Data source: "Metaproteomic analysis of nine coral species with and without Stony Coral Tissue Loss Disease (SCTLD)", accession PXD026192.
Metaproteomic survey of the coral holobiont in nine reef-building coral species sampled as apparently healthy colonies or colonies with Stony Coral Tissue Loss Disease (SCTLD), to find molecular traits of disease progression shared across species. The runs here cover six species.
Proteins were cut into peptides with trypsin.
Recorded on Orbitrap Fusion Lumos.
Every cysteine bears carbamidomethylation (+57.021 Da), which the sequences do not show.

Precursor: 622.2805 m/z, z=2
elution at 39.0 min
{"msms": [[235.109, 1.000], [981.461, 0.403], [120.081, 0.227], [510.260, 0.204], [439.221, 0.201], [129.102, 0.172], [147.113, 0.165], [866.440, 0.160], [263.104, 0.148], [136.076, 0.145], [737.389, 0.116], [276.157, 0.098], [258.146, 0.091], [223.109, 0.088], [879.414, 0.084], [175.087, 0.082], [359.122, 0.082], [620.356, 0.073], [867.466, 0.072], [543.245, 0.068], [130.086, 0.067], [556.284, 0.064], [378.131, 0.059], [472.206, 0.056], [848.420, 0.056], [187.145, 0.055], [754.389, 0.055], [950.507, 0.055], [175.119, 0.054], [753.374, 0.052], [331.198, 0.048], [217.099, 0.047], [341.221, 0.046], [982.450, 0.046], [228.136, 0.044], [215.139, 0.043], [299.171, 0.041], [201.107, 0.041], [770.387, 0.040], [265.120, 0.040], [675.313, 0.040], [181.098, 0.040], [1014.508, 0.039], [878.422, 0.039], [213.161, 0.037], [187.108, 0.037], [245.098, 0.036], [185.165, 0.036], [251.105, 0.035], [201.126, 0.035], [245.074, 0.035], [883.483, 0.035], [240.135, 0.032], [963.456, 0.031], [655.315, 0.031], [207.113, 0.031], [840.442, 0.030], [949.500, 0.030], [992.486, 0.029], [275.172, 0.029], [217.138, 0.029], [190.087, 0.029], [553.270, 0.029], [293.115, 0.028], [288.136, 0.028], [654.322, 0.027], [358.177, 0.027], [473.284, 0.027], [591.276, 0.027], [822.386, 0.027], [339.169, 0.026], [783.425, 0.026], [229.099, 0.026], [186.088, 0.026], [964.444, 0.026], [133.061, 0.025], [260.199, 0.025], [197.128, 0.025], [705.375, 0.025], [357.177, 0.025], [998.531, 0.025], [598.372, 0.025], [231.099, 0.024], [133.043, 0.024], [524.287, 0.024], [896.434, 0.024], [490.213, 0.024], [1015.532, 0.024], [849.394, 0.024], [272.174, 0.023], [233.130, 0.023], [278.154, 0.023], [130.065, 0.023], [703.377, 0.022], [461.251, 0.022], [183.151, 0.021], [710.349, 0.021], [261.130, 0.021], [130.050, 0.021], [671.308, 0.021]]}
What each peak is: y1 = 147.11 | y2 = 276.16 | y3 = 439.22 | y4 = 510.26 | y6 = 737.39 | y7 = 866.44 | y8 = 981.46 | b2 = 263.10 | b3 = 378.13 | y1-H2O = 129.10 | y1-NH3 = 130.09 | y2-H2O = 258.15 | y7-H2O = 848.42 | y7-NH3 = 849.39 | y8-H2O = 963.46 | y8-NH3 = 964.44 | a2 = 235.11 | int NL = 228.14 | int YE-CO = 265.12 | int YE = 293.12 | int ENL-H2O = 339.17 | int ENL = 357.18 | int DEN = 359.12 | int DENL = 472.21 | Imm-F = 120.08 | Imm-Y = 136.08
Interpretation: DFDENLAYEK, probability 99%
Modified residues: none; Formula: C55H78N12O21; Backbone bonds with an ion: 7 of 9; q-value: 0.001; Neutral mass: 1242.546 Da; Residues whose order the peaks leave open: D1-F2, N5-L6